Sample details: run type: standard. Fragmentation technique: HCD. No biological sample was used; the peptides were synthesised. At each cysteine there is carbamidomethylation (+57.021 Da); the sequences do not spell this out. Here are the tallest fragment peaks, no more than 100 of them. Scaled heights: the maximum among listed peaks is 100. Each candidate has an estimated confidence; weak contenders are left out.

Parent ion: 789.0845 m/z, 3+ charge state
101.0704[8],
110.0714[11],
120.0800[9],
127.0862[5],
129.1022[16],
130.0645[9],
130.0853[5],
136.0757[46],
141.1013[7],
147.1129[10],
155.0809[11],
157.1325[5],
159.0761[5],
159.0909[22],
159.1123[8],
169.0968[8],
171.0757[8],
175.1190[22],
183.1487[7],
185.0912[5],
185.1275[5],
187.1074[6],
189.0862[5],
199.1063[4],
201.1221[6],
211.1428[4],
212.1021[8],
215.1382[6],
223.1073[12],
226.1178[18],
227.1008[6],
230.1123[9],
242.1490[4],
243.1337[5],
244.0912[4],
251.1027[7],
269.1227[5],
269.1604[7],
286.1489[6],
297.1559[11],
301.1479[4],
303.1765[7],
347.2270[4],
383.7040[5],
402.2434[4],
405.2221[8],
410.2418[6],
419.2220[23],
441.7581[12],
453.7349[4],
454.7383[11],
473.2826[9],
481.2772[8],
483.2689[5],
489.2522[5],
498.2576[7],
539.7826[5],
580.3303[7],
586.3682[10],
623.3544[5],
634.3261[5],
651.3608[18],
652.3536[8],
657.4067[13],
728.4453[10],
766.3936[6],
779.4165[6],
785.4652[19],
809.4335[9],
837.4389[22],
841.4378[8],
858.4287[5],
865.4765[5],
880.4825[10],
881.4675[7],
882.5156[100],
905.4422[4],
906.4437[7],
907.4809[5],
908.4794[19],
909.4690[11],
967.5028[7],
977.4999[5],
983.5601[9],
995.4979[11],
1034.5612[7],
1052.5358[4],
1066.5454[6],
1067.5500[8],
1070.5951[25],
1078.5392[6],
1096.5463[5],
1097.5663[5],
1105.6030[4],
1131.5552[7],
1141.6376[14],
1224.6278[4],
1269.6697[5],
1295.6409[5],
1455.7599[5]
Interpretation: APARSPAWASTQASTPGAALAVQR 0.99
Theoretical neutral mass: 2364.2298 Da; Precursor neutral mass: 2364.232 Da
Fragment matches:
Imm-Q	101.0704
PG-CO internal	127.0862
a2	141.1013
PG internal	155.0809
AL-CO internal	157.1325
AS internal	159.0761
Imm-W	159.0909
b2	169.0968
ST-H2O internal	171.0757
y1	175.1190
SP internal	185.0912
AL internal	185.1275
ST internal	189.0862
TP internal	199.1063
TQ-H2O internal	212.1021
PGA internal	226.1178
TQ internal	230.1123
y2-NH3	286.1489
PGAA internal	297.1559
TQA internal	301.1479
y2	303.1765
y3	402.2434
PGAAL internal	410.2418
b8^2	419.2220
y9^2	441.7581
b9^2	454.7383
y4	473.2826
PGAALA internal	481.2772
b5	483.2689
b10-H2O^2	489.2522
b10^2	498.2576
b11-H2O^2	539.7826
b6	580.3303
y5	586.3682
b7-NH3	634.3261
b7	651.3608
y6	657.4067
y7	728.4453
y8	785.4652
b8	837.4389
y9-NH3	865.4765
a9	880.4825
y9	882.5156
b9	908.4794
b10-H2O	977.4999
y10	983.5601
b10	995.4979
y11	1070.5951
b11-H2O	1078.5392
b11	1096.5463
y12	1141.6376
b12	1224.6278
y13	1269.6697
b13	1295.6409